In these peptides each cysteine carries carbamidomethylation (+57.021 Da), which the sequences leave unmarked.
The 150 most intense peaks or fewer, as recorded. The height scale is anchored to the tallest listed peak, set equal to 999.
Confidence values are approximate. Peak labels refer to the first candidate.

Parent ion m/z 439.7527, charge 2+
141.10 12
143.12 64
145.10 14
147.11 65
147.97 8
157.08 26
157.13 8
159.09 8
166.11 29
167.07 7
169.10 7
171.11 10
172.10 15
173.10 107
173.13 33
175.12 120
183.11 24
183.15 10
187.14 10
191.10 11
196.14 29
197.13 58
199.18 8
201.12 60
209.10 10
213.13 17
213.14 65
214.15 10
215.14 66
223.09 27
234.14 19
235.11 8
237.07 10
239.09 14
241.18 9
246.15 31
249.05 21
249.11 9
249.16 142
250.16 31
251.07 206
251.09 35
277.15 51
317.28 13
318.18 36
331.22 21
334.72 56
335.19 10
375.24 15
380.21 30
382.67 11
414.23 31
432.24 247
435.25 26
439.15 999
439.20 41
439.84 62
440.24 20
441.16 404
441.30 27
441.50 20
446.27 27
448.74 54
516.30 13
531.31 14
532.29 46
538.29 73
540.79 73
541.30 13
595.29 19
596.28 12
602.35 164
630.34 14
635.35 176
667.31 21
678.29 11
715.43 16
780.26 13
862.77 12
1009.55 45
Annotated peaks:
y1 147.11
y2 234.14
a2 249.16
a2 M+1 250.16
b2 277.15
y3 335.19
y4-18 414.23
y4 432.24
y5 531.31
y6 602.35
y7 715.43
Peptide call: YLAVPTSK (0.99)
Modified residues: none; Elemental formula: C41H67N9O12; Monoisotopic mass: 877.4909 Da; Matched intensity: 18%; Bonds covered: 7 of 7; Organism: Homo sapiens; Residues the ladder does not order: none

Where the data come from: The biological material was derived from Homo sapiens. FFPE kidney sections on PEN slides, deparaffinized; glomeruli laser-microdissected; proteins extracted by heating at 98°C in Tris/zwittergent, reduced with TCEP, alkylated with iodoacetamide, digested with trypsin/LysC; label-free LC-MS/MS on Q Exactive. Recorded for this sample: material: kidney glomeruli (laser-microdissected, FFPE biopsy); clinical group: membranous nephropathy. Peptides were generated by digestion with trypsin. Run on Q Exactive.